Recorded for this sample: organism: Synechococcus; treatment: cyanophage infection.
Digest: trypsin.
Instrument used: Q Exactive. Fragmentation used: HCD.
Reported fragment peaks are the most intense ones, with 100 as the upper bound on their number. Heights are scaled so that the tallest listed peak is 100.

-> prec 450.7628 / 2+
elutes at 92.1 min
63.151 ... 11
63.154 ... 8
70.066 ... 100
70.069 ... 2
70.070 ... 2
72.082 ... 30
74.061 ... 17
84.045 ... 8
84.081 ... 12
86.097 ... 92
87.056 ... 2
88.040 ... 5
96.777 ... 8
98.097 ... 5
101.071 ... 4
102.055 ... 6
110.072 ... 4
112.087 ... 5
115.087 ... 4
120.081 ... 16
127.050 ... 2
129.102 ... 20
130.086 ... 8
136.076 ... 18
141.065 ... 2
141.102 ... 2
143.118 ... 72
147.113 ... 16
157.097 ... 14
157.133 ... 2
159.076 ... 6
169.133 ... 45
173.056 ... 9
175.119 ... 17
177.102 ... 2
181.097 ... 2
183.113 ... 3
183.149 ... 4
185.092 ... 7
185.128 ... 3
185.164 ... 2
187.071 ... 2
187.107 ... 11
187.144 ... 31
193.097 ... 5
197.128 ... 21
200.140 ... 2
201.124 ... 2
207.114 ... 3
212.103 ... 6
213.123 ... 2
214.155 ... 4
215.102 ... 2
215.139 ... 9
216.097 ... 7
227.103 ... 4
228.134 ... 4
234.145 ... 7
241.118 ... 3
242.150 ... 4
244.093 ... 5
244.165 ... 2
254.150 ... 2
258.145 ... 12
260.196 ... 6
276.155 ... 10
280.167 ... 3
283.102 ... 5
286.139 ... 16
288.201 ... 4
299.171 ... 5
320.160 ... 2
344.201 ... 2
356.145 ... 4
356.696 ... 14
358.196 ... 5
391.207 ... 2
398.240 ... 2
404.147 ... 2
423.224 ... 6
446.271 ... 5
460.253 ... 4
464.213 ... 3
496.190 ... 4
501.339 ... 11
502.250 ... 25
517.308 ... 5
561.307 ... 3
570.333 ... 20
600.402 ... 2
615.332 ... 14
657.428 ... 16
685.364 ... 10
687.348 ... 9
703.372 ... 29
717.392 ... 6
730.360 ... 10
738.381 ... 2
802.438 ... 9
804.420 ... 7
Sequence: GN[Deamidated]AGVAAVIK
Chance of being right: 0.75
Neutral mass: 899.511 Da
Peak assignments: y1 at 147.113; y2 at 260.196; y5 at 501.339; y6 at 600.402; y7 at 657.428; b2 at 173.056; b3 at 244.093; y1-H2O at 129.102; y1-NH3 at 130.086; b4-H2O at 283.102; a3 at 216.097; AGV internal at 228.134; VAA internal at 242.150; AGVA internal at 299.171; imm. V at 72.082; imm. K-NH3 at 84.081; imm. L/I at 86.097